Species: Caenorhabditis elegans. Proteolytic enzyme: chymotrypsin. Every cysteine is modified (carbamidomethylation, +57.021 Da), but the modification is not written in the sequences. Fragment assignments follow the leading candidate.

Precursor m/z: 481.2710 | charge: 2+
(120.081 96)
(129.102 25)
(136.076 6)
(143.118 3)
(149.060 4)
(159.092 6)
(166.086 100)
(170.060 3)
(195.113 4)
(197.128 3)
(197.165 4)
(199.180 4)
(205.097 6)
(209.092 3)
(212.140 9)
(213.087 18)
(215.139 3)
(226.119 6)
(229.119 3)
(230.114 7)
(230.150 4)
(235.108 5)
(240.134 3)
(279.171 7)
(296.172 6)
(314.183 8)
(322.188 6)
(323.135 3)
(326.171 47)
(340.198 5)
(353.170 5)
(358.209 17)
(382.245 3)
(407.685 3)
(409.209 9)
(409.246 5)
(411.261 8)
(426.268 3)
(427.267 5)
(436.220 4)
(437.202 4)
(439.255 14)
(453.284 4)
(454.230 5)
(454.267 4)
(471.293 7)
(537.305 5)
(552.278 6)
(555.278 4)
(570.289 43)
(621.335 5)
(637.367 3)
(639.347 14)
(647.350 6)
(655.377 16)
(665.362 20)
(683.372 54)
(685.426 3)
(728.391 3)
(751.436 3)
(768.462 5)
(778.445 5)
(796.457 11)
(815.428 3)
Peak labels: y1 (166.086) | y2 (279.171) | b2 (230.150) | b3 (358.209) | b5 (570.289) | b6 (683.372) | b7 (796.457) | y7-H2O (815.428) | b2-H2O (212.140) | b3-H2O (340.198) | b5-H2O (552.278) | b6-H2O (665.362) | b7-H2O (778.445) | a6 (655.377) | a7 (768.462) | internal-PD (213.087) | internal-QP (226.119) | internal-DL (229.119) | internal-TQ (230.114) | internal-PDL (326.171) | internal-PDLI (439.255) | internal-QPDL (454.230) | imm. F (120.081)
Proposed peptides:
- KTQPDLIF (0.99)
Modified residues: none | Elemental formula: C45H72N10O13 | Theoretical neutral mass: 960.5280 Da | Error: -0.6 ppm | Organism: Caenorhabditis elegans | Measured neutral mass: 960.527 Da | Order taken from the database: K1-T2, P4-D5